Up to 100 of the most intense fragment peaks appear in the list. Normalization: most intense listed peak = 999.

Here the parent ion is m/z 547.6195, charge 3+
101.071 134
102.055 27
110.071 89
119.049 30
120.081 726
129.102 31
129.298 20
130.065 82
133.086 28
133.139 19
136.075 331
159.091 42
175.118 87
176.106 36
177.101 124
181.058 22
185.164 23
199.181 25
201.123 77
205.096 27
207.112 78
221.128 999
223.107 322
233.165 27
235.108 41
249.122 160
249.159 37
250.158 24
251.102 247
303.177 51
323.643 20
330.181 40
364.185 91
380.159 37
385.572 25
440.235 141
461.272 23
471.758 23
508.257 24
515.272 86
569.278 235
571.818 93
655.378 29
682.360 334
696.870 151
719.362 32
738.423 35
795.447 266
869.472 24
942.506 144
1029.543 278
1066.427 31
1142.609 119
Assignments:
175.118	y1 +R
303.177	y2 +Q
440.235	y3 +H
569.278	y4 +E
682.360	y5 +I
795.447	y6 +L
942.506	y7 +F
471.758	y7(2+)
1029.543	y8 +S
515.272	y8(2+)
1142.609	y9 +L
571.818	y9(2+)
696.870	y11(2+) +SY
249.122	b2 +TF
221.128	a2
201.123	internal LS
207.112	internal FS-28
223.107	internal SY-28
235.108	internal FS
251.102	internal SY
364.185	internal SYL
461.272	internal LSFL
101.071	imm(Q)
102.055	imm(E)
110.071	imm(H)
120.081	imm(F)
136.075	imm(Y)
Candidate: TFSYLSFLIEHQR, firm, 99%
Modifications: none; Formula: C77H113N19O21; Calculated mass: 1639.8358 Da; Intensity explained: 86%; Protein: Zinc finger protein 140 (ZNF140, P52738); Protein positions: 225-237

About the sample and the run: Species of origin: Homo sapiens. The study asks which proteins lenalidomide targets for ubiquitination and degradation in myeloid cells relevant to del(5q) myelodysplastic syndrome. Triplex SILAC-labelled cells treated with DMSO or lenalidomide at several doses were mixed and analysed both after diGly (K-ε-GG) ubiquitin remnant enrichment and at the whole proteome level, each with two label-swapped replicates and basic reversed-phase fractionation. Sample details: extract: diGly (K-epsilon-GG) ubiquitin remnant enrichment; method: triplex SILAC (light/medium/heavy), basic reversed-phase fractionation, Q Exactive; silac mix: light lenalidomide 1 uM, medium lenalidomide 0.1 uM, heavy DMSO; fraction: 8. Proteins were subjected to digestion with trypsin. Method used for fragmentation: HCD.